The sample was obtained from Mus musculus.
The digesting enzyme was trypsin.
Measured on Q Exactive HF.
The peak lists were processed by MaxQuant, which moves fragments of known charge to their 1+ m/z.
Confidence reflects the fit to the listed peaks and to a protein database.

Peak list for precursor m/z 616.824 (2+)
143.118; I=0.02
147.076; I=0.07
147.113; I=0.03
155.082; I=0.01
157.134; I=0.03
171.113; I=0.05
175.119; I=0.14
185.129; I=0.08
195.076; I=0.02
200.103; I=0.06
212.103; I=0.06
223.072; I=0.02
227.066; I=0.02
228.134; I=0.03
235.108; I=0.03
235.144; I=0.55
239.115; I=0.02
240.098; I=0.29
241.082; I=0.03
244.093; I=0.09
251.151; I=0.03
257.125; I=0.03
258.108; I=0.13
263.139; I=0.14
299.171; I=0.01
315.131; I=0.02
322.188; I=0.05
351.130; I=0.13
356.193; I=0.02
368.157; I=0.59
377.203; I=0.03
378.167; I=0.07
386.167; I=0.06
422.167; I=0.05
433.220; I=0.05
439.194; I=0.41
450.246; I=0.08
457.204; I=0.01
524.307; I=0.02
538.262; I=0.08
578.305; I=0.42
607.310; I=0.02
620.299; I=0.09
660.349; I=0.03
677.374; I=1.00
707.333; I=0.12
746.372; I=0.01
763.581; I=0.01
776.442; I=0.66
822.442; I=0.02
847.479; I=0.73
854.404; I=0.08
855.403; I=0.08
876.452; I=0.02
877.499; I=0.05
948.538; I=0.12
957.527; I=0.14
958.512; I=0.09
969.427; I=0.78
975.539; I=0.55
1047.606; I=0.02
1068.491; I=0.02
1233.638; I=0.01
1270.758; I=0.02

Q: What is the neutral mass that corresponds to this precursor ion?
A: Take the m/z, subtract 1.00728, multiply what remains by 2, and you get 1231.633 Da.

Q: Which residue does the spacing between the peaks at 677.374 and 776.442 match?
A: Delta = 99.068; match: valine (V) (residue mass 99.068).

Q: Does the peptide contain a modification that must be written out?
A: No, nothing to report.

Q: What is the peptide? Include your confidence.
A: EQQAVVQQFR
Match confidence: confident, 99%

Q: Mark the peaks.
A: {"677.374": "y_5", "847.479": "y_7", "776.442": "y_6", "368.157": "b_3-H2O", "975.539": "y_8", "578.305": "y_4", "439.194": "b_4-H2O", "240.098": "b_2-H2O", "175.119": "y_1", "258.108": "b_2", "958.512": "y_8-NH3", "450.246": "y_3", "538.262": "b_5-H2O", "386.167": "b_3", "200.103": "internal QA", "322.188": "y_2", "433.220": "y_3-NH3", "171.113": "internal AV", "257.125": "internal QQ", "660.349": "y_5-NH3", "228.134": "internal VQ", "241.082": "b_2-NH3", "356.193": "internal VQQ", "143.118": "internal AV-CO", "457.204": "b_4", "299.171": "internal QAV"}

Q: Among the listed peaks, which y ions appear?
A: y1, y2, y3, y4, y5, y6, y7 and y8.

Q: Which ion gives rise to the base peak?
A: The identity of the m/z 677.374 peak is y_5: the last 5 residues (VQQFR), charge 1+.

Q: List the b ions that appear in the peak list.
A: b2, b3 and b4.

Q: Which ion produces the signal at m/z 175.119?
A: m/z 175.119 represents y_1, namely the last residue (R), charge 1+.